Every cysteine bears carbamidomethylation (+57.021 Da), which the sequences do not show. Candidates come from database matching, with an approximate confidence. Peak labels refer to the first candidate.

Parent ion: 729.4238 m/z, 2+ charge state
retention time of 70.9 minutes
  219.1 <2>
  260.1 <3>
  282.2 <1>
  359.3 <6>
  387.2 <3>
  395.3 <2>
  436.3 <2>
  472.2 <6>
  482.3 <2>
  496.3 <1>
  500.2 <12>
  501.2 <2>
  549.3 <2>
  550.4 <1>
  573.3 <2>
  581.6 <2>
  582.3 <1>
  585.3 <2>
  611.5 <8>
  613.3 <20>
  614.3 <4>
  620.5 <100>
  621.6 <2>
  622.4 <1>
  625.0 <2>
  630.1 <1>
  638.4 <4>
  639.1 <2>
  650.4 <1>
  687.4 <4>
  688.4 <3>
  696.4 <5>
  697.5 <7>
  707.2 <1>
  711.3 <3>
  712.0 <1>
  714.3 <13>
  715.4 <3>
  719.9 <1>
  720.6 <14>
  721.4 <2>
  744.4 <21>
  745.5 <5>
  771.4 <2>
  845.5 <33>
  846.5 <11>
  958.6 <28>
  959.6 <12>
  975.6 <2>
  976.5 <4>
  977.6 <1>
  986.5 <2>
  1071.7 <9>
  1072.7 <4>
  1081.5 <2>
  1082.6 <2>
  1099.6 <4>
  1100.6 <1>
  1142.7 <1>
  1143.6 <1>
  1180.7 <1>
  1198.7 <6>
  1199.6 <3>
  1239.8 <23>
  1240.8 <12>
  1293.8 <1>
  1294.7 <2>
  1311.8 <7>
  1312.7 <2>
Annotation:
mz,ion
260.1,y2
687.4,y6
744.4,y7
845.5,y8
958.6,y9
1071.7,y10
1239.8,y12
620.5,y12 2+
387.2,b4
500.2,b5
613.3,b6
714.3,b7
771.4,b8
986.5,b10
1099.6,b11
1198.7,b12
1311.8,b13
611.5,y12-H2O 2+
696.4,b7-H2O
720.6,prec-H2O 2+
501.2,b5 isotope
614.3,b6 isotope
715.4,b7 isotope
745.5,y7 isotope
846.5,y8 isotope
959.6,y9 isotope
1072.7,y10 isotope
1100.6,b11 isotope
1199.6,b12 isotope
1240.8,y12 isotope
1312.7,b13 isotope
Putative IDs:
1. M(+15.99)APALLTGNTIVIK (high)
Modifications: oxidation on M1
Precursor error: +0.5 ppm
Intensity explained: 82%
Source protein: Lactaldehyde dehydrogenase (aldA, P25553)
Position in protein: 163-176
Order taken from the database: M1-A2, P3-A4, N9-T10

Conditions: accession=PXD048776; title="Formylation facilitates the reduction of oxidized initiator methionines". The sample was sourced from Escherichia coli. Sample details: method: C18 nanoLC, Orbitrap Fusion Lumos, positive mode, DDA CID. The proteins underwent trypsin digestion. How were the ions fragmented? By CID. Low-resolution MS/MS; allow 0.5 m/z on fragment masses.